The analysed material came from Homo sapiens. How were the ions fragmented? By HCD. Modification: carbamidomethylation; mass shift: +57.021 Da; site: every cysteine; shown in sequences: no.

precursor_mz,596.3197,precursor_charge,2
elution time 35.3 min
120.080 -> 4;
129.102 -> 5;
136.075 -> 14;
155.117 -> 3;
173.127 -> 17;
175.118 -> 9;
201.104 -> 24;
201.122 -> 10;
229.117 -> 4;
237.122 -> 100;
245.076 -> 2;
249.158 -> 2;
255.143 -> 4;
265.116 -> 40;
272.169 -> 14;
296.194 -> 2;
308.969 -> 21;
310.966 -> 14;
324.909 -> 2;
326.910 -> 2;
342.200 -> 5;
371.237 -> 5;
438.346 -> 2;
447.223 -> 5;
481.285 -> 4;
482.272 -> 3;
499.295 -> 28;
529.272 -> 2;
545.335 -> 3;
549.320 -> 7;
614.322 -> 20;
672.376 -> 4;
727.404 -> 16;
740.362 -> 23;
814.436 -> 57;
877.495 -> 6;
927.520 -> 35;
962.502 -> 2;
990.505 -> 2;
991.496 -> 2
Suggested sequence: TYISIDQVPR
Posterior probability: 0.99
PTMs: none
Formula: C53H86N14O17
Theoretical neutral mass: 1190.6295 Da
Bonds covered: 8 of 9
Source protein: Secernin-1 (SCRN1, Q12765)
Position in protein: 55-64
Measured neutral mass: 1190.625 Da
Matched peaks: 237.122 is a2; 814.436 is y7; 265.116 is b2; 927.520 is y8; 499.295 is y4; 614.322 is y5; 173.127 is internal IS-CO; 727.404 is y6; 272.169 is y2; 136.075 is imm. Y; 201.122 is internal IS; 175.118 is y1; 447.223 is b4-H2O; 371.237 is y3; 255.143 is y2-NH3; 481.285 is y4-H2O; 229.117 is internal ID; 482.272 is y4-NH3